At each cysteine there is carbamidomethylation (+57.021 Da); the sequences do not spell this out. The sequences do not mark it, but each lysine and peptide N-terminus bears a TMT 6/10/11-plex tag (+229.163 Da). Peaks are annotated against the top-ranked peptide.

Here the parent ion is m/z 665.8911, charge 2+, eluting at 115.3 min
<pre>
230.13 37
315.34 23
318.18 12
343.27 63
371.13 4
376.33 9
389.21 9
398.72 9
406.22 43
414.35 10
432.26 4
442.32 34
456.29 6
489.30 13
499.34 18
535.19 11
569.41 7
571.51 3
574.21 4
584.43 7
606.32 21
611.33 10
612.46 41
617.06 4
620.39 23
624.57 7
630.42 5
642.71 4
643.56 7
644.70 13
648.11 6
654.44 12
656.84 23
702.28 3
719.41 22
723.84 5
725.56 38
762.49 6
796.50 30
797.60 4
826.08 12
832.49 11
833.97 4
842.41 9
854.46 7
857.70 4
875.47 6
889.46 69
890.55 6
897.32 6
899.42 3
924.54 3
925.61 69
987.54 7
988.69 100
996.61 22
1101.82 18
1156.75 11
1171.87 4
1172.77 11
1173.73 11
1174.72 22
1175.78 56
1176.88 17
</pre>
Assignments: 406.22 -> y3 +ACR, 535.19 -> y4 +E, 606.32 -> y5 +A, 719.41 -> y6 +L, 832.49 -> y7 +L, 889.46 -> y8 +G, 988.69 -> y9 +V, 343.27 -> b1 +L, 442.32 -> b2 +V, 499.34 -> b3 +G, 612.46 -> b4 +L, 725.56 -> b5 +L, 796.50 -> b6 +A, 925.61 -> b7 +E, 996.61 -> b8 +A, 1156.75 -> b9 +C, 318.18 -> y2-NH3, 389.21 -> y3-NH3, 702.28 -> y6-NH3, 315.34 -> a1, 414.35 -> a2, 584.43 -> a4, 656.84 -> parent-H2O++, 797.60 -> b6 isotope, 890.55 -> y8 isotope
Putative peptide: LVGLLAEACR (prob. 0.99)
Chemical formula: C55[13C]4H104N15[15N]O16S
Error: +2.6 ppm
Bond coverage: 9 of 9
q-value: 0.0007
Protein's organism: Paratrimastix pyriformis
Order not fixed by the main ion series: none

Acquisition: The origin of the sample is Paratrimastix pyriformis. Sample details: material: cells; tmt channels: differential centrifugation subcellular fractions (LOPIT). The digesting enzyme was trypsin. These are CID spectra acquired on Orbitrap Fusion. Expect fragment mass errors of up to 0.5 m/z.